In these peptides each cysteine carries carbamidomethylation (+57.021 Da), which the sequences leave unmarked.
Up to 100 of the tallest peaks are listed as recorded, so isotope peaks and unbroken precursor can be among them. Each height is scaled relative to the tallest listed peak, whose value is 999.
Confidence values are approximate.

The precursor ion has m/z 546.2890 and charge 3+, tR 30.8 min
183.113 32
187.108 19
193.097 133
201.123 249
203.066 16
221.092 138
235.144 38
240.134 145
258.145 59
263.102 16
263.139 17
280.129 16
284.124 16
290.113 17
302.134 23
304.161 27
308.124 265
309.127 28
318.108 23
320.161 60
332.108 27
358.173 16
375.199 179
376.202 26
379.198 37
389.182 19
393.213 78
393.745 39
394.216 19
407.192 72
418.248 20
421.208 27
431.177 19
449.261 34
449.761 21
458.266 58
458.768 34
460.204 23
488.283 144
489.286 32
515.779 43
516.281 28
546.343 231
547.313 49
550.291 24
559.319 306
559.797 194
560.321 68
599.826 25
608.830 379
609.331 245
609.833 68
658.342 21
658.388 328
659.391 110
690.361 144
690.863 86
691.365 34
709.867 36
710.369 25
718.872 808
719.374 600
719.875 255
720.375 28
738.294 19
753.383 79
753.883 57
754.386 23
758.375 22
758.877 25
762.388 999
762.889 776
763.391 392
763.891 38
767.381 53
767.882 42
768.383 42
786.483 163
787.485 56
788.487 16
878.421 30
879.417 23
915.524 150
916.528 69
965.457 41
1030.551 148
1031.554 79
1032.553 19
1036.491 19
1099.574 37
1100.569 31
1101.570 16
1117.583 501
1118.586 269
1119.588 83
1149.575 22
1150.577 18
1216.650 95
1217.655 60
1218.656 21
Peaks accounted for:
304.161	y2 +ER
375.199	y3 +A
488.283	y4 +I
559.319	y5 +A
658.388	y6 +V
786.483	y7 +K
393.745	y7++
915.524	y8 +E
458.266	y8++
1030.551	y9 +D
515.779	y9++
1117.583	y10 +S
1216.650	y11 +V
608.830	y11++
690.361	y12++ +Y
718.872	y13++ +G
762.388	y14++ +S
201.123	b2 +LS
258.145	b3 +G
421.208	b4 +Y
1149.575	b11
358.173	y3-NH3
449.261	y8-H2O++
1099.574	y10-H2O
550.291	y10-H2O++
599.826	y11-H2O++
709.867	y13-H2O++
753.383	y14-H2O++
183.113	b2-H2O
240.134	b3-H2O
658.342	b13-H2O++
393.213	a4
187.108	int. VS
193.097	int. GY-CO
203.066	int. SD
221.092	int. GY
235.144	int. YV-CO
263.139	int. YV
284.124	int. VSD-H2O
290.113	int. SGY-H2O
302.134	int. VSD
308.124	int. SGY
320.161	int. GYV
332.108	int. SDE
407.192	int. SGYV
431.177	int. VSDE
460.204	int. SDEK
309.127	int. SGY 13C
376.202	y3 13C
394.216	a4 13C
449.761	y8-H2O++ 13C
458.768	y8++ 13C
489.286	y4 13C
516.281	y9++ 13C
560.321	y5 13C
609.331	y11++ 13C
609.833	y11++ 13C2
659.391	y6 13C
690.863	y12++ 13C
691.365	y12++ 13C2
710.369	y13-H2O++ 13C
719.374	y13++ 13C
719.875	y13++ 13C2
720.375	y13++ 13C3
753.883	y14-H2O++ 13C
754.386	y14-H2O++ 13C2
762.889	y14++ 13C
763.391	y14++ 13C2
763.891	y14++ 13C3
787.485	y7 13C
788.487	y7 13C2
916.528	y8 13C
1031.554	y9 13C
1032.553	y9 13C2
1100.569	y10-H2O 13C
1101.570	y10-H2O 13C2
1118.586	y10 13C
1119.588	y10 13C2
1150.577	b11 13C
1217.655	y11 13C
1218.656	y11 13C2
Rank 1: LSGYVSDEKVAIAER
How sure: 0.99
Modified residues: none
Chemical formula: C71H117N19O25
Source protein: Lon protease homolog, mitochondrial (PIM1, G0S8D7)
Organism: Chaetomium thermophilum
Precursor neutral mass: 1635.845 Da
Residues the ladder does not order: E14-R15

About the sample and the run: Species: Thermochaetoides thermophila. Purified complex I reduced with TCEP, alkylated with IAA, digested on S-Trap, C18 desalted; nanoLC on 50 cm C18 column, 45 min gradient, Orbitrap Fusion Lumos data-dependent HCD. The sample: material: purified mitochondrial complex I. The protein sample was treated with trypsin for digestion. Measured on Orbitrap Fusion Lumos (HCD).